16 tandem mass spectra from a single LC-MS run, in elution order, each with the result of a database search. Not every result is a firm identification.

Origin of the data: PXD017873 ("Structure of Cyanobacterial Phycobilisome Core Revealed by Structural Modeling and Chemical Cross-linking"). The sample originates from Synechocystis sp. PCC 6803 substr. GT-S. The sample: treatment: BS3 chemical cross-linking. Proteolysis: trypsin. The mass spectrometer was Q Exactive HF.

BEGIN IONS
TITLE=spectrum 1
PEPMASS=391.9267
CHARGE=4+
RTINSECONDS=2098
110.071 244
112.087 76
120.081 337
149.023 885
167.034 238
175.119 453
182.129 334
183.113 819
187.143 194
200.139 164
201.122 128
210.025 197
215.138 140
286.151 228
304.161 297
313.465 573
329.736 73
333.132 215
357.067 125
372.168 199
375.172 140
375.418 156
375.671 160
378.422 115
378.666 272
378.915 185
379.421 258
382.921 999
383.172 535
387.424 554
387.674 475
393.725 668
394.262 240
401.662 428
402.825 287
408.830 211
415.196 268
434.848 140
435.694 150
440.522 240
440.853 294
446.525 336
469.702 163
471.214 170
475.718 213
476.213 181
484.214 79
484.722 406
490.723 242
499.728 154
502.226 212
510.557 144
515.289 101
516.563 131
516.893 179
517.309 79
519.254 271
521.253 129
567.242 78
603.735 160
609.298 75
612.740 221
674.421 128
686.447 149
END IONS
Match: unassigned

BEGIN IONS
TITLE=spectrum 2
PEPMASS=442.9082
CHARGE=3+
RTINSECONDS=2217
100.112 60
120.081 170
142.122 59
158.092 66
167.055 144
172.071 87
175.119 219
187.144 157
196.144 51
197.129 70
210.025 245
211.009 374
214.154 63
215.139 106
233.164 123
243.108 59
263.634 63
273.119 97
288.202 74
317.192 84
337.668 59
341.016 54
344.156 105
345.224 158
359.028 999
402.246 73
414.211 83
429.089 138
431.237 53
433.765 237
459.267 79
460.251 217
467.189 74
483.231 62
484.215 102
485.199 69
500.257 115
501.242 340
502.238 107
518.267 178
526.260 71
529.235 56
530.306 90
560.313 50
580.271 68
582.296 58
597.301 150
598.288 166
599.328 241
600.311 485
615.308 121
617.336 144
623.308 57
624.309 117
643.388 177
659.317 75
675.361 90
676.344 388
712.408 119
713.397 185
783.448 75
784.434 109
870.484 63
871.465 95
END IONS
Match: not identified

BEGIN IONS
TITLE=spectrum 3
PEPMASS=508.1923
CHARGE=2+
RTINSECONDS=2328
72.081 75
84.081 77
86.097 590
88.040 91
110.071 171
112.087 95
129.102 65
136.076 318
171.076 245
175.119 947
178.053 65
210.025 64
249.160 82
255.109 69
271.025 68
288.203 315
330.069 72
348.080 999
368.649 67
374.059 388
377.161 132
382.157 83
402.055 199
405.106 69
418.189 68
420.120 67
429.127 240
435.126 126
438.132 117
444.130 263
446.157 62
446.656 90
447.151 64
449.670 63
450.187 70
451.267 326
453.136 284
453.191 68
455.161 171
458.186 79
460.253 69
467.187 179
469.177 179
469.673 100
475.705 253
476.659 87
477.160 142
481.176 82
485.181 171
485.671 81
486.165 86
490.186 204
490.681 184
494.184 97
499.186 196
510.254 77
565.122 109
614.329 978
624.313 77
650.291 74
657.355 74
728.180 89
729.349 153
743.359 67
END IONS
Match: DM(ox)DYYLR with an aluminium ion in place of three protons (+23.958 Da) (unlocalised) (90%)
Peak annotations:
614.329 → y4
175.119 → y1
86.097 → L/I immonium
374.059 → a3
451.267 → y3
136.076 → Y immonium
288.203 → y2
402.055 → b3
499.186 → prec-H2O++
729.349 → y5
565.122 → b4
112.087 → R-NH3 immonium
88.040 → D immonium
728.180 → b5

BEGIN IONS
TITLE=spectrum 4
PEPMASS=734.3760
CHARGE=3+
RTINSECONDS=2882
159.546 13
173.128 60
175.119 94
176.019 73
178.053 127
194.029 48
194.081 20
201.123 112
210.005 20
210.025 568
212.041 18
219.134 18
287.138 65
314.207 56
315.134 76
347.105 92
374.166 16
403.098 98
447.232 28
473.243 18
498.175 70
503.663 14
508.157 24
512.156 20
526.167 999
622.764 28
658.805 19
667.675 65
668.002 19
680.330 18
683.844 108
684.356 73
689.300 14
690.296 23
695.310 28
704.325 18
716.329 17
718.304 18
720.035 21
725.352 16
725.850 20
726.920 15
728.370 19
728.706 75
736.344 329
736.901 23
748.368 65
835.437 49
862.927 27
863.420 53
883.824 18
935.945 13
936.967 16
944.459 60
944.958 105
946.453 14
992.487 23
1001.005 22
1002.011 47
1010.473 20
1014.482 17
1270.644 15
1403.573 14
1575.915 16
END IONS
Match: unknown

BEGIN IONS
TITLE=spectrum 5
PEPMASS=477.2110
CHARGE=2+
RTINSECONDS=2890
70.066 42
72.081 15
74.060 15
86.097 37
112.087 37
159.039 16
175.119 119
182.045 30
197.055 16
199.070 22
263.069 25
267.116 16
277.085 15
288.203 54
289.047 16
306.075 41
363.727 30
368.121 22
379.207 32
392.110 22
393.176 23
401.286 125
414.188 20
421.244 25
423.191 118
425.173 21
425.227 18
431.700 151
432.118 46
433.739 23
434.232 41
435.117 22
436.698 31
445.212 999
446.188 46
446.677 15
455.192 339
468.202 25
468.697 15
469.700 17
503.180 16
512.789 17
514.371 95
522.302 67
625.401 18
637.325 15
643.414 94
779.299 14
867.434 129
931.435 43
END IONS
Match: unidentified

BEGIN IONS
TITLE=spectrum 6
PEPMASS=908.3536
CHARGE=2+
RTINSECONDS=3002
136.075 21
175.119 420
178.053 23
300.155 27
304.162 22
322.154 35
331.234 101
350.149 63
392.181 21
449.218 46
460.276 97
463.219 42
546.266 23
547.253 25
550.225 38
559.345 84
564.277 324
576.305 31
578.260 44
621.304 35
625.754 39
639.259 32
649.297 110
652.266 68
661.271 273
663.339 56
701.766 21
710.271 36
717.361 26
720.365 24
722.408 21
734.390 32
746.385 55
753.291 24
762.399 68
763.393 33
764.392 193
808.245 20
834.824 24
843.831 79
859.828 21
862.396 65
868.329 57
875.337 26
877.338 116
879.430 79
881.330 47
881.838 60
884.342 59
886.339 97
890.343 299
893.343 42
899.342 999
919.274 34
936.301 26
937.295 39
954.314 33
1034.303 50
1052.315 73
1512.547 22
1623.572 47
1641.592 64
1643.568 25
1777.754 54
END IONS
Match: no reliable match

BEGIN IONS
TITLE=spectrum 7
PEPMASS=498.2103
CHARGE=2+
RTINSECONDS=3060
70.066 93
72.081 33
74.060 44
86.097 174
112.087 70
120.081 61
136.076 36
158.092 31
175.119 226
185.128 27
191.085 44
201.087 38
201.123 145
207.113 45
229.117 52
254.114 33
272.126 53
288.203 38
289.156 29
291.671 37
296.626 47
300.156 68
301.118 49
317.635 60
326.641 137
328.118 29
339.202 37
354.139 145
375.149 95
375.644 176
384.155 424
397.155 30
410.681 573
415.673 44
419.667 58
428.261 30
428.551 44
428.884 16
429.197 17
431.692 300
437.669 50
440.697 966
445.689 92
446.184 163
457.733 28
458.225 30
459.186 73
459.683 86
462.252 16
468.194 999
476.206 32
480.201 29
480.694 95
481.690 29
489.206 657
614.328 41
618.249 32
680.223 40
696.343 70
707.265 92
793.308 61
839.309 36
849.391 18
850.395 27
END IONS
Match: DLDYYLR, carrying a calcium ion in place of two protons (+37.947 Da) at an undetermined site (90%)
Peak annotations:
440.697 → y6++
489.206 → prec-H2O++
384.155 → y5++
431.692 → y6-H2O++
175.119 → y1
375.644 → y5-NH3++
86.097 → L/I immonium
201.123 → a2
375.149 → y5-H2O++
112.087 → R-NH3 immonium
229.117 → b2
614.328 → y4
288.203 → y2
136.076 → Y immonium
158.092 → y1-NH3

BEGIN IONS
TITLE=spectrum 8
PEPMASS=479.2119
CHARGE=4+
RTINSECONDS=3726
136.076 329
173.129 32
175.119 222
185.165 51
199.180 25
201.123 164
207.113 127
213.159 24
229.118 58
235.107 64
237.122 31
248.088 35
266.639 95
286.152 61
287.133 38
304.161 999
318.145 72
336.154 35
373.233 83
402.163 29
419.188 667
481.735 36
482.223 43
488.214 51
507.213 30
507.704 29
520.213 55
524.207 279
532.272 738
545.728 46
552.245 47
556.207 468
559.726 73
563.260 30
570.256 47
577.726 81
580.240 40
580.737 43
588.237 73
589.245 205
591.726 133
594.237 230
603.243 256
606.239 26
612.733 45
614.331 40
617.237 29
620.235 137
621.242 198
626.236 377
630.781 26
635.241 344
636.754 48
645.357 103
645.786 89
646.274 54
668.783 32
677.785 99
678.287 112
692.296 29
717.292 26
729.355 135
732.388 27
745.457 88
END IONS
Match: YATYAM(ox)LAGDASILDER with a calcium ion in place of two protons (+37.947 Da); the site is not settled (90%)
Peak annotations:
304.161 → y2
532.272 → y4
419.188 → y3
136.076 → Y immonium
175.119 → y1
201.123 → int SI
207.113 → a2
645.357 → y5
266.639 → y4++
318.145 → b3-H2O
235.107 → b2
286.152 → y2-H2O
229.118 → int LD
552.245 → b5-H2O
570.256 → b5
287.133 → y2-NH3
336.154 → b3
173.129 → int SI-CO
507.213 → y9++
402.163 → y3-NH3
732.388 → y6
717.292 → b6

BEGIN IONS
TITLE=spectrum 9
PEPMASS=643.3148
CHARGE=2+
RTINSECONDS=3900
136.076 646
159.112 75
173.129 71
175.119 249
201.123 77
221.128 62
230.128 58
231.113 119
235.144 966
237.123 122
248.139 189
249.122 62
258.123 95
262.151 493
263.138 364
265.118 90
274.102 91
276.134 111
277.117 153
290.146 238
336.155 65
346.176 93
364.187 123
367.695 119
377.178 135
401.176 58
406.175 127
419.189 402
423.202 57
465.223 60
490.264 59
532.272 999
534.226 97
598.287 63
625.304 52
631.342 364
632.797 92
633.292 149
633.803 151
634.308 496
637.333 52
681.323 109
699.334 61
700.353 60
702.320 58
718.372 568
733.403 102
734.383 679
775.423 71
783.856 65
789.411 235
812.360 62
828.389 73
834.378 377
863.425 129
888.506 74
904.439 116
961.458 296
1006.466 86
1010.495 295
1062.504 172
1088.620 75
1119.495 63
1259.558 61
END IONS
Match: QFFEPFIN(deam)SR (99%)
Peak annotations:
734.383 → y6
634.308 → prec-H2O++
262.151 → y2
1010.495 → y8
175.119 → y1
248.139 → a2
377.178 → y3
863.425 → y7
406.175 → b3-NH3
367.695 → y6++
276.134 → b2
258.123 → b2-H2O
1006.466 → b8-H2O
490.264 → y4
423.202 → b3
637.333 → y5

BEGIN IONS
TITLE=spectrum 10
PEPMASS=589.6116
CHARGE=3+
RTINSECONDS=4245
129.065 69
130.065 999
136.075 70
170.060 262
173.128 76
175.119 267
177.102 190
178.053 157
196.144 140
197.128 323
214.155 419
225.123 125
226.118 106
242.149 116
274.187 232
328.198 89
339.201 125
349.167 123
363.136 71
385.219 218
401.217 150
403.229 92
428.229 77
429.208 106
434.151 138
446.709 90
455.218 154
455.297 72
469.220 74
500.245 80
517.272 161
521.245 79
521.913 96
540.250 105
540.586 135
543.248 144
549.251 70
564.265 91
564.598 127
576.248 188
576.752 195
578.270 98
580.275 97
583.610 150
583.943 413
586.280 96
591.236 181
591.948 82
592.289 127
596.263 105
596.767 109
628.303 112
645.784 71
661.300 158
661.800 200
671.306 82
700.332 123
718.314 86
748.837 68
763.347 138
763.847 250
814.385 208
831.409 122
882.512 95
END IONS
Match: no peptide assigned

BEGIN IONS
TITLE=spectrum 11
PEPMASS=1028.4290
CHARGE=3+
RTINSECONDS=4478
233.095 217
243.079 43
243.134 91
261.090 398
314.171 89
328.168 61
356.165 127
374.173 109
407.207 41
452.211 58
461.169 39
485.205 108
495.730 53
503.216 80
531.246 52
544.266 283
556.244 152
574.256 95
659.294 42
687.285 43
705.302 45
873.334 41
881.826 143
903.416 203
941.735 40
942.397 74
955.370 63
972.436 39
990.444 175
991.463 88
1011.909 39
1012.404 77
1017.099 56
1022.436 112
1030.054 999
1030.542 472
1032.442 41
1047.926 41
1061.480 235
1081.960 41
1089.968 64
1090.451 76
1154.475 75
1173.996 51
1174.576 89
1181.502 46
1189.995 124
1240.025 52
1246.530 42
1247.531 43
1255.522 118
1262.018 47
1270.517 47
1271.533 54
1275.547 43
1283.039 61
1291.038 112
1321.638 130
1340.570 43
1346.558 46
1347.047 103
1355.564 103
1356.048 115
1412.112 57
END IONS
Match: EMIEAMAEDSSLNSTDFIASPFDHMTR with a calcium ion in place of two protons (+37.947 Da); the site is not settled (90%)
Peak annotations:
261.090 → b2
544.266 → y4
1061.480 → y9
233.095 → a2
903.416 → y7
990.444 → y8
556.244 → b5-H2O
1321.638 → y11
356.165 → b3-H2O
1189.995 → y21++
1255.522 → y22++
1291.038 → y23++
1022.436 → prec-H2O+++
374.173 → b3
485.205 → b4-H2O
1355.564 → y24++
1347.047 → y24-NH3++
574.256 → b5
243.134 → int IE
314.171 → int IEA
1174.576 → y10
503.216 → b4
1154.475 → y20++
1089.968 → y19++
452.211 → y7++
1412.112 → y25++
495.730 → y8++
531.246 → y9++
1181.502 → y21-NH3++
1346.558 → y24-H2O++
705.302 → b6
243.079 → b2-H2O
687.285 → b6-H2O
1246.530 → y22-H2O++
659.294 → y5
407.207 → y3
941.735 → y25+++
972.436 → y8-H2O

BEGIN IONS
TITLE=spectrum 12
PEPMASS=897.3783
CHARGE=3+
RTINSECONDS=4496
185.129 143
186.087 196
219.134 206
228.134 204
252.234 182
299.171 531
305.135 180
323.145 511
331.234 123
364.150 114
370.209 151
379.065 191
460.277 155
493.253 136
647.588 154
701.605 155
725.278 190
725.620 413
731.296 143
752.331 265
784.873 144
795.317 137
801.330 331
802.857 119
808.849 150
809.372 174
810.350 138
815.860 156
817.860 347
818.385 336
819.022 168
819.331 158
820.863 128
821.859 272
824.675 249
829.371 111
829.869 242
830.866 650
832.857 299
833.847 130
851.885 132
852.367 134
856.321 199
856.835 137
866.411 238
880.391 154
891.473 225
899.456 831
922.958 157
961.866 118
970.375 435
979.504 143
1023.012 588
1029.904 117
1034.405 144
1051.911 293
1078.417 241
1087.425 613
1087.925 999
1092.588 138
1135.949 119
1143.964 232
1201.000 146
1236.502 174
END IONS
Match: not identified

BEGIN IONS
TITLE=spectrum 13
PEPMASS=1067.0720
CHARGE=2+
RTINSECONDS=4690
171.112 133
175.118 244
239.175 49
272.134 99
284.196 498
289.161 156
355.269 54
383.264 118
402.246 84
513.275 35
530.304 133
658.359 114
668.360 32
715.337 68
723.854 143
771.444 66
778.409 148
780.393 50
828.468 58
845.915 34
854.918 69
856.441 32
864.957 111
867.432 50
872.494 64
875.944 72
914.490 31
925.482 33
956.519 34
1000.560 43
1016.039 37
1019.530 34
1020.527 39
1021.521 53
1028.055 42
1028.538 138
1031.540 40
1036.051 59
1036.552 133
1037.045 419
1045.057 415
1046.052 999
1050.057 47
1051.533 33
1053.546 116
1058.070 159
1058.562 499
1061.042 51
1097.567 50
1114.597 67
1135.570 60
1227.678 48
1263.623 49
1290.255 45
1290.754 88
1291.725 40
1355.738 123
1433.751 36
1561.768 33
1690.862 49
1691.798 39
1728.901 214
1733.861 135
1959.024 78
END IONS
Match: AVIVPFEQLNQTLQQINR + a sodium ion in place of a proton (+21.982 Da) (site open) (90%)
Peak annotations:
1058.562 → prec-NH3++
284.196 → b3
175.118 → y1
1058.070 → prec-H2O++
289.161 → y2
778.409 → b7
1733.861 → y14-NH3
171.112 → b2
530.304 → y4
1355.738 → y11
383.264 → b4
658.359 → y5
272.134 → y2-NH3
402.246 → y3
1959.024 → b17
875.944 → y14++
1114.597 → y9
771.444 → y6
872.494 → y7
355.269 → a4
1097.567 → y9-NH3
867.432 → y14-NH3++
1227.678 → y10
1000.560 → y8
513.275 → y4-NH3
925.482 → y15++

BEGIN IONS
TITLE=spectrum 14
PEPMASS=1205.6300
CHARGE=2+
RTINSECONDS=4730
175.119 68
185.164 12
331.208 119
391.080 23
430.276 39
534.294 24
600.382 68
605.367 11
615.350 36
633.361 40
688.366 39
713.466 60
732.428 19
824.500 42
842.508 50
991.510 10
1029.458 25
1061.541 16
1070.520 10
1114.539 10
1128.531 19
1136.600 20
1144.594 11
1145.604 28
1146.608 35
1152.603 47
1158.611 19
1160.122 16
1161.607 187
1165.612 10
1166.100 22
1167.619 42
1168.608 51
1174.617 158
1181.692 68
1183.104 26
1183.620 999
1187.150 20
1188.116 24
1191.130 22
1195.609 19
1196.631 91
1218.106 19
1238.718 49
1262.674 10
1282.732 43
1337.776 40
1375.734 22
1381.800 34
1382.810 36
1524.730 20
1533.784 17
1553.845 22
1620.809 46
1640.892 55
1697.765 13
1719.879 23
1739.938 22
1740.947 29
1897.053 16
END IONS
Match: no peptide assigned

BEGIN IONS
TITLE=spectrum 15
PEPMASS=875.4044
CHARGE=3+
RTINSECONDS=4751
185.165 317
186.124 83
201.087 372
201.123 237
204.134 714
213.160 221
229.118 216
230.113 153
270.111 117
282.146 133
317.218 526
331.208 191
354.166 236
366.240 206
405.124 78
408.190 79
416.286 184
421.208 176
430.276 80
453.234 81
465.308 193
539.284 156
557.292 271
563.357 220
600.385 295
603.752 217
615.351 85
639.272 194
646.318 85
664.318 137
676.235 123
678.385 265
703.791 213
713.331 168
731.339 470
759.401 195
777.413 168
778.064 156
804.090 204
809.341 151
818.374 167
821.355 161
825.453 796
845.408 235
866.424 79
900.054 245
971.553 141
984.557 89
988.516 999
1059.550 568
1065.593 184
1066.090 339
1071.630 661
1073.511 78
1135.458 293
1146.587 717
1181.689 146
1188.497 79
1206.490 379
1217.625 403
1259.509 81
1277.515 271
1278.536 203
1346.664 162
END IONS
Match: unknown

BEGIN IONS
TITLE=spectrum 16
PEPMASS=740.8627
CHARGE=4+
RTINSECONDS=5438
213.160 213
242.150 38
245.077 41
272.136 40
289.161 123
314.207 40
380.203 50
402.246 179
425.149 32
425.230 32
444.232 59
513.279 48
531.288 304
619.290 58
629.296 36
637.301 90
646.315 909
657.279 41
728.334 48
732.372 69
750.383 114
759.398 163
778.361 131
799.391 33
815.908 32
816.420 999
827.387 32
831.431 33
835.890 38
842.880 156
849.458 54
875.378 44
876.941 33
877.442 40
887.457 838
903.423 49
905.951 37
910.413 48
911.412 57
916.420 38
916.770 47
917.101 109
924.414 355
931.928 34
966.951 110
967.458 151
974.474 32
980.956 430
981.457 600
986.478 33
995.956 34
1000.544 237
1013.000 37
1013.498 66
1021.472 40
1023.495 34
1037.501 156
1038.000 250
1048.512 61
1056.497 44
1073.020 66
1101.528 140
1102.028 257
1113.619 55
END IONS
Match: IVTYC(cam)LVAGGTGPLDEYLIAGIDEINR and a calcium ion in place of two protons (+37.947 Da), position not fixed by the fragments (90%)
Peak annotations:
816.420 → y7
646.315 → y5
887.457 → y8
531.288 → y4
1000.544 → y9
213.160 → b2
402.246 → y3
759.398 → y6
289.161 → y2
750.383 → b6
637.301 → b5
732.372 → b6-H2O
444.232 → y8++
619.290 → b5-H2O
1113.619 → y10
849.458 → b7
380.203 → y6++
513.279 → y4-H2O
1056.497 → y20++
245.077 → int DE
314.207 → b3
272.136 → y2-NH3
242.150 → int IAG
799.391 → y7-NH3
425.149 → int TYC(cam)
827.387 → y14-H2O++